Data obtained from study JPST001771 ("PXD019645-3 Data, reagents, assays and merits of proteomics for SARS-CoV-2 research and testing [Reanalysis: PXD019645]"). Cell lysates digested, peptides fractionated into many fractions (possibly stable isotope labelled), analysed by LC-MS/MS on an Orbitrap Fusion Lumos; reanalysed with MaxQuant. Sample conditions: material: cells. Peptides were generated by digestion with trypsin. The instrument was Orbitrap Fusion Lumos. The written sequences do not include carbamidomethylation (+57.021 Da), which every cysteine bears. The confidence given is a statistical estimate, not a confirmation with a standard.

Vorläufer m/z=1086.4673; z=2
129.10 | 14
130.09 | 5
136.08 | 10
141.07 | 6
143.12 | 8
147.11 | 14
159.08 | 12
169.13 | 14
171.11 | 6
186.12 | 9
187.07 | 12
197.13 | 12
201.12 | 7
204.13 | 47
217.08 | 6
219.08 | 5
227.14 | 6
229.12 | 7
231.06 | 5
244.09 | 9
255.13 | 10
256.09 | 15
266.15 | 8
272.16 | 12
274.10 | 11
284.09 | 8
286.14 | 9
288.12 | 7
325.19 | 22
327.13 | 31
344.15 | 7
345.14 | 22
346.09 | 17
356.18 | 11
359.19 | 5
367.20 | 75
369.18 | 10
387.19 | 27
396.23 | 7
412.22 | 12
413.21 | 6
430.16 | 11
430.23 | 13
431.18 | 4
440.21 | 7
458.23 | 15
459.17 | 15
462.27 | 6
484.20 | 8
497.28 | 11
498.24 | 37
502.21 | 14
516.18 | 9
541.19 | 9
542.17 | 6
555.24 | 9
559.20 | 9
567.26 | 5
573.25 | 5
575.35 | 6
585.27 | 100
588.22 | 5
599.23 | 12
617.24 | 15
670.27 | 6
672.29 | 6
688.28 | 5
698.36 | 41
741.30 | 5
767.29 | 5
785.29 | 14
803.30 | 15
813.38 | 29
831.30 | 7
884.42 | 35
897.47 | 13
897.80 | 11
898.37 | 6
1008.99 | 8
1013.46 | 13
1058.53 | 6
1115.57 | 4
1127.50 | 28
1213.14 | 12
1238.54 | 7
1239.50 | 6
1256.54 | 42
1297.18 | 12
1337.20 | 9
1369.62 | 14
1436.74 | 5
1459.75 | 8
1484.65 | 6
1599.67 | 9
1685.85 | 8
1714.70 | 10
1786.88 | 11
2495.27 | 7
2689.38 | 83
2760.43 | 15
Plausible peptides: {"ADTGLDDDIENEADISMYGK": "secure, 99%"}
Modified residues: none
Elemental formula: C89H138N22O39S
Theoretical neutral mass: 2170.9212 Da
Precursor error: -0.5 ppm
Matched intensity: 65%
Backbone bonds with an ion: 18 of 19
Neutral mass: 2170.920 Da
Stretches of unproven order: A1-D2
Explained peaks: y1 147.11 | y2 204.13 | y3 367.20 | y4 498.24 | y5 585.27 | y6 698.36 | y7 813.38 | y8 884.42 | y9 1013.46 | y10 1127.50 | y11 1256.54 | y12 1369.62 | y13 1484.65 | y14 1599.67 | y15 1714.70 | b2 187.07 | b3 288.12 | b4 345.14 | b5 458.23 | b6 573.25 | b7 688.28 | b8 803.30 | y1-H2O 129.10 | y1-NH3 130.09 | y2-H2O 186.12 | y5-H2O 567.26 | y11-H2O 1238.54 | b4-H2O 327.13 | b5-H2O 440.21 | b6-H2O 555.24 | b7-H2O 670.27 | b8-H2O 785.29 | b9-H2O 898.37 | a2 159.08 | a5 430.23 | GL-CO internal 143.12 | GL internal 171.11 | IS internal 201.12 | DT internal 217.08 | SM internal 219.08 | LD internal 229.12 | DD internal 231.06 | EN internal 244.09 | DTG-H2O internal 256.09 | TGL internal 272.16 | DTG internal 274.10 | GLD internal 286.14 | LDD internal 344.15 | DDD internal 346.09 | DTGL internal 387.19 | NEAD internal 430.16 | LDDD internal 459.17 | Y immonium 136.08